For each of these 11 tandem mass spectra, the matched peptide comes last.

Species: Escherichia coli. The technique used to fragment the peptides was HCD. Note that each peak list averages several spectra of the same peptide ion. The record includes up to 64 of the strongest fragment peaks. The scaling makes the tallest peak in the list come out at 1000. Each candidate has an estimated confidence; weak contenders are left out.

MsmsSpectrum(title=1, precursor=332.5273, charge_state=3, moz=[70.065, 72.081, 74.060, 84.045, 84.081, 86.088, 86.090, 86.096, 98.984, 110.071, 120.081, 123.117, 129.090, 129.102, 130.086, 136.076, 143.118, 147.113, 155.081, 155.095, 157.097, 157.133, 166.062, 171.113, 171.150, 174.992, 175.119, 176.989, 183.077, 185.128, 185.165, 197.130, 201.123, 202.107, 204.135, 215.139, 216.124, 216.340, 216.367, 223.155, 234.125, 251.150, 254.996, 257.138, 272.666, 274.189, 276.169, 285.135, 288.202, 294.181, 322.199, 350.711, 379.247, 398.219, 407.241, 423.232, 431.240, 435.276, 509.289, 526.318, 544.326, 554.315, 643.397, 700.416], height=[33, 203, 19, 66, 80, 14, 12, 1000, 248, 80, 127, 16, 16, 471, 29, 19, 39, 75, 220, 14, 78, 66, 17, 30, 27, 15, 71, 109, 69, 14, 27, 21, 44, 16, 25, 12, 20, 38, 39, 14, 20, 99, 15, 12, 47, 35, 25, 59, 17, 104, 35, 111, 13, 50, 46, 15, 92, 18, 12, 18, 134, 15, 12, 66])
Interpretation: E[Glu->pyro-Glu]ALGVLHFK
Confidence in the match: 99%
Calculated mass: 994.5600 Da | Species: Escherichia coli
Annotation: 147.113 (y1) | 74.060 (y1²⁺) | 294.181 (y2) | 431.240 (y3) | 216.124 (y3²⁺) | 544.326 (y4) | 272.666 (y4²⁺) | 643.397 (y5) | 322.199 (y5²⁺) | 700.416 (y6) | 350.711 (y6²⁺) | 183.077 (b2) | 129.102 (y1-H2O) | 130.086 (y1-NH3) | 276.169 (y2-H2O) | 526.318 (y4-H2O) | 84.045 (a1) | 155.081 (a2) | 143.118 (internal LG-CO) | 157.097 (internal GV) | 157.133 (internal AL-CO) | 171.113 (internal LG) | 185.128 (internal AL) | 223.155 (internal LH-CO) | 251.150 (internal LH) | 257.138 (internal HF-CO) | 285.135 (internal HF) | 398.219 (internal LHF) | 407.241 (internal GVLH) | 72.081 (V immonium) | 84.081 (K-NH3 immonium) | 86.096 (L/I immonium) | 110.071 (H immonium) | 120.081 (F immonium)

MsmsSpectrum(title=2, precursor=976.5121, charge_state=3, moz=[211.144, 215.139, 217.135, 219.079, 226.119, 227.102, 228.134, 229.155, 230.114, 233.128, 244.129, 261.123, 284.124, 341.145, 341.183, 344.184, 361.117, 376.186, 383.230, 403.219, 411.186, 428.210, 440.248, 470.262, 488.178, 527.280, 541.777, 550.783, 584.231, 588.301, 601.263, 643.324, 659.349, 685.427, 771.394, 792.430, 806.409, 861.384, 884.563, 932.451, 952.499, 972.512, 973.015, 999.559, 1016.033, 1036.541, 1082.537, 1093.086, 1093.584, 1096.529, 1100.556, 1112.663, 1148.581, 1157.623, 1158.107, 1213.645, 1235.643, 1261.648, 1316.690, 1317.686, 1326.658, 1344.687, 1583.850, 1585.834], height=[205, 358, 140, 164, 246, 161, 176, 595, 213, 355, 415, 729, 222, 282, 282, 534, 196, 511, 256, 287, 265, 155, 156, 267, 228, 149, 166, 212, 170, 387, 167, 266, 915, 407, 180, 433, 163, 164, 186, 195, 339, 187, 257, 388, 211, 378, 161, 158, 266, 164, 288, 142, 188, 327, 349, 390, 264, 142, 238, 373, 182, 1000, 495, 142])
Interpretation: ERLSLGDLDTLMPQDMIN[Deamidated]AKPISAAVK
Confidence in the match: 90%
Calculated mass: 2926.5144 Da | Species: Escherichia coli
Annotation: 685.427 (y7) | 884.563 (y9) | 1112.663 (y11) | 1583.850 (y15) | 792.430 (y15²⁺) | 771.394 (b7) | 1100.556 (b10) | 550.783 (b10²⁺) | 1213.645 (b11) | 1344.687 (b12) | 229.155 (y2-NH3) | 1082.537 (b10-H2O) | 541.777 (b10-H2O²⁺) | 1326.658 (b12-H2O) | 1261.648 (b23-H2O²⁺) | 1316.690 (a12) | 230.114 (internal SAA) | 341.145 (internal PQD) | 440.248 (internal PISAA) | 1317.686 (a12 13C)

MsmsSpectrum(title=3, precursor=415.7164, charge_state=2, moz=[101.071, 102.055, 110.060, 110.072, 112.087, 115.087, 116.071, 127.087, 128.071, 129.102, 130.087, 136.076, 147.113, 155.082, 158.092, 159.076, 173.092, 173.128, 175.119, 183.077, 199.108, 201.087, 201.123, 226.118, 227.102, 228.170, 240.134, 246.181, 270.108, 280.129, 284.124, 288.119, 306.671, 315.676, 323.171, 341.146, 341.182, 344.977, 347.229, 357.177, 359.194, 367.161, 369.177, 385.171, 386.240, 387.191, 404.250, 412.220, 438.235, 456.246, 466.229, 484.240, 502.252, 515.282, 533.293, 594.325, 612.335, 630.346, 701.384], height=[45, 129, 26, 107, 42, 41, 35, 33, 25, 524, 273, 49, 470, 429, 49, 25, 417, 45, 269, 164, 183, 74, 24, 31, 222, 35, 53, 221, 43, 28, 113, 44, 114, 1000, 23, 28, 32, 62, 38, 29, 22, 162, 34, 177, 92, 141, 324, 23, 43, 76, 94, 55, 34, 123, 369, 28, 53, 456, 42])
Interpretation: EAPEGTVK
Confidence in the match: 99%
Calculated mass: 829.4181 Da | Species: Escherichia coli
Annotation: 147.113 (y1) | 246.181 (y2) | 347.229 (y3) | 404.250 (y4) | 533.293 (y5) | 630.346 (y6) | 315.676 (y6²⁺) | 701.384 (y7) | 201.087 (b2) | 129.102 (y1-H2O) | 130.087 (y1-NH3) | 228.170 (y2-H2O) | 386.240 (y4-H2O) | 515.282 (y5-H2O) | 612.335 (y6-H2O) | 306.671 (y6-H2O²⁺) | 183.077 (b2-H2O) | 280.129 (b3-H2O) | 102.055 (a1) | 173.092 (a2) | 159.076 (internal GT) | 173.128 (internal TV-CO) | 199.108 (internal PE-CO) | 201.123 (internal TV) | 227.102 (internal PE) | 270.108 (internal EGT-H2O) | 284.124 (internal PEG) | 288.119 (internal EGT) | 385.171 (internal PEGT) | 387.191 (internal EGTV) | 484.240 (internal PEGTV)

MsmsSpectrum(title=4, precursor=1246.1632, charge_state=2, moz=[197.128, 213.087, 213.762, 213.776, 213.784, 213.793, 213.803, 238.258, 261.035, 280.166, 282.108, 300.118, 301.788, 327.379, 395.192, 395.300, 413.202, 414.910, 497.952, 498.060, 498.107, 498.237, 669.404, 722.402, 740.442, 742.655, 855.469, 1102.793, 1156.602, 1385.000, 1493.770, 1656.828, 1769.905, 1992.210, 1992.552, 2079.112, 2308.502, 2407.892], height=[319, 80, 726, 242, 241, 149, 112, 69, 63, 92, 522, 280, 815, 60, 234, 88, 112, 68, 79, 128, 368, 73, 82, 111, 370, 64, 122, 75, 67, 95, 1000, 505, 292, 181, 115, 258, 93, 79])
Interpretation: DPSLPVIIYPAAVQGDDAPGQIVR
Confidence in the match: 90%
Calculated mass: 2490.3118 Da | Species: Escherichia coli
Annotation: 669.404 (y6) | 740.442 (y7) | 855.469 (y8) | 1493.770 (y15) | 1656.828 (y16) | 1769.905 (y17) | 2079.112 (y20) | 213.087 (b2) | 300.118 (b3) | 413.202 (b4) | 722.402 (b7) | 282.108 (b3-H2O) | 395.192 (b4-H2O) | 197.128 (internal PV)

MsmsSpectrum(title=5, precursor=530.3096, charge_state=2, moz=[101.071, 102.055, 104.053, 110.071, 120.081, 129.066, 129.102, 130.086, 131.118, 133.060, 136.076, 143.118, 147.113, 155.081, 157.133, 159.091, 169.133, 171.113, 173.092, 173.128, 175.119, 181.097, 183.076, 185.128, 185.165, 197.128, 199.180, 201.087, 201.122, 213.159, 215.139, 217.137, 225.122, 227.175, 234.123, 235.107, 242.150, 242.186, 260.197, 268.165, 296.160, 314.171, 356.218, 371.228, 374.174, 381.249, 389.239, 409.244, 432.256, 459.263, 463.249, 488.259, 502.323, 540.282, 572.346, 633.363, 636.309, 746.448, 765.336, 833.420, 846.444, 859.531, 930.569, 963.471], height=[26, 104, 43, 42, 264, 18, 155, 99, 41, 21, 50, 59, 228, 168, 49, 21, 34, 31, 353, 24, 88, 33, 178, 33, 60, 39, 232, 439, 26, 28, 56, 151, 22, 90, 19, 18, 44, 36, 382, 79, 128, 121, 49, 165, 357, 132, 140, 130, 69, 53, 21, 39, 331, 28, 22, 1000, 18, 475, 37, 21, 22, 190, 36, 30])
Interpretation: EALIMLEIK
Confidence in the match: 99%
Calculated mass: 1058.6046 Da | Species: Escherichia coli
Annotation: 147.113 (y1) | 260.197 (y2) | 389.239 (y3) | 502.323 (y4) | 633.363 (y5) | 746.448 (y6) | 859.531 (y7) | 930.569 (y8) | 201.087 (b2) | 314.171 (b3) | 129.102 (y1-H2O) | 130.086 (y1-NH3) | 242.186 (y2-H2O) | 371.228 (y3-H2O) | 183.076 (b2-H2O) | 296.160 (b3-H2O) | 409.244 (b4-H2O) | 540.282 (b5-H2O) | 102.055 (a1) | 173.092 (a2) | 157.133 (internal AL-CO) | 185.128 (internal AL) | 199.180 (internal LI-CO) | 227.175 (internal LI) | 356.218 (internal LEI) | 374.174 (internal MLE) | 104.053 (M immonium)

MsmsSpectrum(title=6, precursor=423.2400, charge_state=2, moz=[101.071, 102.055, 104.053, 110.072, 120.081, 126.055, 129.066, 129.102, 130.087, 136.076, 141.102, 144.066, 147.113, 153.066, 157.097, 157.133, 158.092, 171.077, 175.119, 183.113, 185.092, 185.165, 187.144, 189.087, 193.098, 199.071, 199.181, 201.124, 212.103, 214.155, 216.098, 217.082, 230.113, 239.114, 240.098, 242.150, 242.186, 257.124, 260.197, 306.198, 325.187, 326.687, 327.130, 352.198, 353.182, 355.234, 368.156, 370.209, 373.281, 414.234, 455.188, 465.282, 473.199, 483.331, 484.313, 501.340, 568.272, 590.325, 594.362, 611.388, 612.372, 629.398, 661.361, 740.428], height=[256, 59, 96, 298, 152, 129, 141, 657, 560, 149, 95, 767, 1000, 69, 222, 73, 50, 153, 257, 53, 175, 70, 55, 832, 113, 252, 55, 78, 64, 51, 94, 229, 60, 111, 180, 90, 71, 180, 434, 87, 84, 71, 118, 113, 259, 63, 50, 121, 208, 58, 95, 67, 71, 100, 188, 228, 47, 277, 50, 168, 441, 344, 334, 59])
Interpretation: DTQQLLK
Confidence in the match: 99%
Calculated mass: 844.4654 Da | Species: Escherichia coli
Annotation: 147.113 (y1) | 260.197 (y2) | 373.281 (y3) | 501.340 (y4) | 629.398 (y5) | 217.082 (b2) | 473.199 (b4) | 129.102 (y1-H2O) | 130.087 (y1-NH3) | 242.186 (y2-H2O) | 483.331 (y4-H2O) | 484.313 (y4-NH3) | 612.372 (y5-NH3) | 199.071 (b2-H2O) | 327.130 (b3-H2O) | 455.188 (b4-H2O) | 568.272 (b5-H2O) | 189.087 (a2) | 414.234 (parent-H2O²⁺) | 212.103 (internal TQ-H2O) | 214.155 (internal QL-CO) | 230.113 (internal TQ) | 242.150 (internal QL) | 257.124 (internal QQ) | 355.234 (internal QLL) | 370.209 (internal QQL) | 101.071 (Q immonium)

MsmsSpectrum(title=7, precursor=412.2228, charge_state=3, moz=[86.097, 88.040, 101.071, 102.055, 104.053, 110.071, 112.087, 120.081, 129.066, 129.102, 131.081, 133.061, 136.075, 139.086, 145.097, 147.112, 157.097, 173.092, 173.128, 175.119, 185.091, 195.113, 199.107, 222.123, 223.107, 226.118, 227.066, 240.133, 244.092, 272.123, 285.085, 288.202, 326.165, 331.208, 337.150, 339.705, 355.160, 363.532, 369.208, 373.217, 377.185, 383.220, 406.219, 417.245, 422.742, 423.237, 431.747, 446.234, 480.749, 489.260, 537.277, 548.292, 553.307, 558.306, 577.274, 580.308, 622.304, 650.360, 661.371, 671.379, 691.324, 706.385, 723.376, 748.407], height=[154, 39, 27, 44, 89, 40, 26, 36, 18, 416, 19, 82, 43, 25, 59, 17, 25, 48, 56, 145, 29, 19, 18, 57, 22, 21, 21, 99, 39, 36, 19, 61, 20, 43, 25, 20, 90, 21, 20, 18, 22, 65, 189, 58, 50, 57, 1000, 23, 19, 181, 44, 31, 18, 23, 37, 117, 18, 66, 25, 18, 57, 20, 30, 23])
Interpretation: EKDPSLSFRR
Confidence in the match: 99%
Calculated mass: 1233.6466 Da | Species: Escherichia coli
Annotation: 175.119 (y1) | 339.705 (y5²⁺) | 383.220 (y6²⁺) | 431.747 (y7²⁺) | 489.260 (y8²⁺) | 553.307 (y9²⁺) | 369.208 (y9³⁺) | 548.292 (y4-NH3) | 661.371 (y5-NH3) | 748.407 (y6-NH3) | 422.742 (y7-H2O²⁺) | 423.237 (y7-NH3²⁺) | 480.749 (y8-NH3²⁺) | 240.133 (b2-H2O) | 355.160 (b3-H2O) | 102.055 (a1) | 406.219 (parent-H2O³⁺) | 157.097 (internal PS-CO) | 185.091 (internal PS) | 86.097 (L/I immonium) | 88.040 (D immonium) | 112.087 (R-NH3 immonium) | 120.081 (F immonium)

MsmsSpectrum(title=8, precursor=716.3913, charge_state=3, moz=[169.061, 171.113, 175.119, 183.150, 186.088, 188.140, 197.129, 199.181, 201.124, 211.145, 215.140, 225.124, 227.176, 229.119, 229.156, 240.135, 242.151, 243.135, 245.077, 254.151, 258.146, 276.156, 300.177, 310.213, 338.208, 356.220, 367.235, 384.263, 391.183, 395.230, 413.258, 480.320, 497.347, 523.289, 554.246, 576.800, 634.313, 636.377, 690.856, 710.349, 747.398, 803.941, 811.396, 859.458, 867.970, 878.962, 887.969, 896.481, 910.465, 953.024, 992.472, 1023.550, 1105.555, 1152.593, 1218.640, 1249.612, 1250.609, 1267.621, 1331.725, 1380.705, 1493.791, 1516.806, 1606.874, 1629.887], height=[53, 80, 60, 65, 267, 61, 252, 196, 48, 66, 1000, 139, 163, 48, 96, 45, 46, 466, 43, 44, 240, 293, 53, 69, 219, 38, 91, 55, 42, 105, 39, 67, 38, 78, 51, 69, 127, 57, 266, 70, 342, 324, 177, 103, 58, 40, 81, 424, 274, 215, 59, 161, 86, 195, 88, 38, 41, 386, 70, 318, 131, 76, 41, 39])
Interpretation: ELLGQLLLDEIVTRYDEK
Confidence in the match: 99%
Calculated mass: 2146.1522 Da | Species: Escherichia coli
Annotation: 276.156 (y2) | 391.183 (y3) | 554.246 (y4) | 710.349 (y5) | 811.396 (y6) | 910.465 (y7) | 1023.550 (y8) | 1152.593 (y9) | 576.800 (y9²⁺) | 1267.621 (y10) | 634.313 (y10²⁺) | 1380.705 (y11) | 690.856 (y11²⁺) | 1493.791 (y12) | 747.398 (y12²⁺) | 1606.874 (y13) | 803.941 (y13²⁺) | 867.970 (y14²⁺) | 896.481 (y15²⁺) | 953.024 (y16²⁺) | 243.135 (b2) | 356.220 (b3) | 258.146 (y2-H2O) | 1249.612 (y10-H2O) | 859.458 (y14-NH3²⁺) | 887.969 (y15-NH3²⁺) | 225.124 (b2-H2O) | 338.208 (b3-H2O) | 395.230 (b4-H2O) | 523.289 (b5-H2O) | 636.377 (b6-H2O) | 215.140 (a2) | 171.113 (internal LG) | 186.088 (internal GQ) | 199.181 (internal LL-CO) | 201.124 (internal VT) | 227.176 (internal LL) | 229.119 (internal LD) | 242.151 (internal QL) | 245.077 (internal DE) | 1250.609 (y10-H2O 13C)

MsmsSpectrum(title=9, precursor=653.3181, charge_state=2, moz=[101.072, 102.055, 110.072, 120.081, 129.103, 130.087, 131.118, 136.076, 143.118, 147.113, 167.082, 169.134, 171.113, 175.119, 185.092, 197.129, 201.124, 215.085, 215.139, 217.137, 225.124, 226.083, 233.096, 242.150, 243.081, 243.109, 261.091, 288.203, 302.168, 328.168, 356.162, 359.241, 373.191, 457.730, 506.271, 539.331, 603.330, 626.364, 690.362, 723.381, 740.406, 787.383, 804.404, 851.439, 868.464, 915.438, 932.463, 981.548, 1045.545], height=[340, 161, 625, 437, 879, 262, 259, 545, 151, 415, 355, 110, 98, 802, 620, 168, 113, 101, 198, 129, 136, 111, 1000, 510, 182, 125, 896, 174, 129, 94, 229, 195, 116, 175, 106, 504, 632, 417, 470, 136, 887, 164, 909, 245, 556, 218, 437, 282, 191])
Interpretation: EMLQNSPM[Oxidation]ALR
Confidence in the match: 99%
Calculated mass: 1304.6217 Da | Species: Escherichia coli
Annotation: 175.119 (y1) | 288.203 (y2) | 359.241 (y3) | 506.271 (y4) | 603.330 (y5) | 302.168 (y5²⁺) | 690.362 (y6) | 804.404 (y7) | 932.463 (y8) | 1045.545 (y9) | 261.091 (b2) | 539.331 (y5-CH4SO) | 626.364 (y6-CH4SO) | 740.406 (y7-CH4SO) | 787.383 (y7-NH3) | 868.464 (y8-CH4SO) | 915.438 (y8-NH3) | 457.730 (y8-H2O²⁺) | 981.548 (y9-CH4SO) | 243.081 (b2-H2O) | 356.162 (b3-H2O) | 102.055 (a1) | 233.096 (a2) | 167.082 (internal SP-H2O) | 185.092 (internal SP) | 242.150 (internal LQ) | 243.109 (internal QN) | 373.191 (internal MLQ) | 101.072 (Q immonium)

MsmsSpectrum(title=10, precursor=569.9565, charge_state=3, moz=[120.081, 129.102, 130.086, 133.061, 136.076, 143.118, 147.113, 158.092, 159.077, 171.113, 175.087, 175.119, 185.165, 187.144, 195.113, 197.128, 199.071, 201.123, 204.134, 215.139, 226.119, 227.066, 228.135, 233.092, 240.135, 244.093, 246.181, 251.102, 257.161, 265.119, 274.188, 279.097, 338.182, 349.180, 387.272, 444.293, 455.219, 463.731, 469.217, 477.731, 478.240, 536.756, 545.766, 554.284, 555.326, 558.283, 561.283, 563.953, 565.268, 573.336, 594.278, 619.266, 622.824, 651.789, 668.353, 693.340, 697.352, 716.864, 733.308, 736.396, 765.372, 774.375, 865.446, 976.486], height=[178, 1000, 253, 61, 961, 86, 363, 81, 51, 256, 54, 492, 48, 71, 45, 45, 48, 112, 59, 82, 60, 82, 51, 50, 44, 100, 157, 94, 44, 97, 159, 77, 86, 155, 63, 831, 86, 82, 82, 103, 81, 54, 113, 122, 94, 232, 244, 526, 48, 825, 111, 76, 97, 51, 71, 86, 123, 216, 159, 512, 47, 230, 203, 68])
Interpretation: EDKKVDQEYEGIVR
Confidence in the match: 99%
Calculated mass: 1706.8475 Da | Species: Escherichia coli
Annotation: 175.119 (y1) | 274.188 (y2) | 387.272 (y3) | 444.293 (y4) | 573.336 (y5) | 736.396 (y6) | 865.446 (y7) | 668.353 (y11²⁺) | 158.092 (y1-NH3) | 257.161 (y2-NH3) | 555.326 (y5-H2O) | 545.766 (y9-H2O²⁺) | 227.066 (b2-H2O) | 697.352 (b6-H2O) | 349.180 (b6-H2O²⁺) | 477.731 (b8-H2O²⁺) | 563.953 (parent-H2O³⁺) | 143.118 (internal GI-CO) | 171.113 (internal GI) | 244.093 (internal DQ) | 136.076 (Y immonium) | 478.240 (b8-H2O²⁺ 13C)

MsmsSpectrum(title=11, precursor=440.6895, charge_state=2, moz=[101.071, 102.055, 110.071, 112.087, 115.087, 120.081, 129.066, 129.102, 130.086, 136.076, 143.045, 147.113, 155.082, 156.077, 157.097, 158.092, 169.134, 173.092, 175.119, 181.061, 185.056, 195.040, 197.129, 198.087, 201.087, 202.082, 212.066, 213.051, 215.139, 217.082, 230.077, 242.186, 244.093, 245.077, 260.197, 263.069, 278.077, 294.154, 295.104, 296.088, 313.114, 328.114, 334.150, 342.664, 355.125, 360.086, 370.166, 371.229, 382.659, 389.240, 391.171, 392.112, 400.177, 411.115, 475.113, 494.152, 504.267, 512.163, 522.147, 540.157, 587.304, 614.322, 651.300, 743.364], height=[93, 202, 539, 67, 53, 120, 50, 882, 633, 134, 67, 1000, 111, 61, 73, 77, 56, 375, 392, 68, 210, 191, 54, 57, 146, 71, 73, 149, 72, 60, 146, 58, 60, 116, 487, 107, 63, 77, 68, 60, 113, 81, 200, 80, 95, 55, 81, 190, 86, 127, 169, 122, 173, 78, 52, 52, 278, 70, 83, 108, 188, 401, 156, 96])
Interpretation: DNM[Oxidation]DELK
Confidence in the match: 99%
Calculated mass: 879.3644 Da | Species: Escherichia coli
Annotation: 147.113 (y1) | 260.197 (y2) | 389.240 (y3) | 504.267 (y4) | 651.300 (y5) | 230.077 (b2) | 129.102 (y1-H2O) | 130.086 (y1-NH3) | 242.186 (y2-H2O) | 371.229 (y3-H2O) | 587.304 (y5-CH4SO) | 212.066 (b2-H2O) | 213.051 (b2-NH3) | 313.114 (b3-CH4SO) | 360.086 (b3-NH3) | 475.113 (b4-NH3) | 202.082 (a2) | 392.112 (internal M[Oxidation]DE) | 102.055 (E immonium)